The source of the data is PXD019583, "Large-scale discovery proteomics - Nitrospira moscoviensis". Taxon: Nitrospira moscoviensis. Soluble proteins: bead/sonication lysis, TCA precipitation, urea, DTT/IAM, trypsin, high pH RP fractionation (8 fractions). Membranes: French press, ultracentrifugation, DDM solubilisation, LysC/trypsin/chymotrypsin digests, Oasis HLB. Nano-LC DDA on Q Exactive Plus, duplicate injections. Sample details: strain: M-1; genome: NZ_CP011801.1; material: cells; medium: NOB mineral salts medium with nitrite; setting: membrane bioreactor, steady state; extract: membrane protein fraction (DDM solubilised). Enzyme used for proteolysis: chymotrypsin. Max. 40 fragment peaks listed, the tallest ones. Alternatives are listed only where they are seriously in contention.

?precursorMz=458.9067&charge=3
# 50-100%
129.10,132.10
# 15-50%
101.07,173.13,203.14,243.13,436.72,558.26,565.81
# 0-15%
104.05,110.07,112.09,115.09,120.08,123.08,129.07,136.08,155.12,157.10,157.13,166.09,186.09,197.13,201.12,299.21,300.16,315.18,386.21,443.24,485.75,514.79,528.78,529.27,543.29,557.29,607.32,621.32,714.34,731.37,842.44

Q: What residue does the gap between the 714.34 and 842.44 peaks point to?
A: Gap: 128.10 | Match: lysine (K) | Residue mass: 128.09

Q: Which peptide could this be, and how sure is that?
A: KAVDDANKQMAAL, probability 0.99

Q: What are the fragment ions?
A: y1 = 132.10, y2 = 203.14, Q immonium = 101.07, M immonium = 104.05, b5 = 529.27, b8 = 842.44, b7 = 714.34, b3 = 299.21, b9++ = 485.75

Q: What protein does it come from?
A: OmpA-like domain-containing protein (NITMOv2_2507, A0A0K2GD97), residues 150 to 162.

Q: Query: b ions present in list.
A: b3, b5, b7, b8 and b9.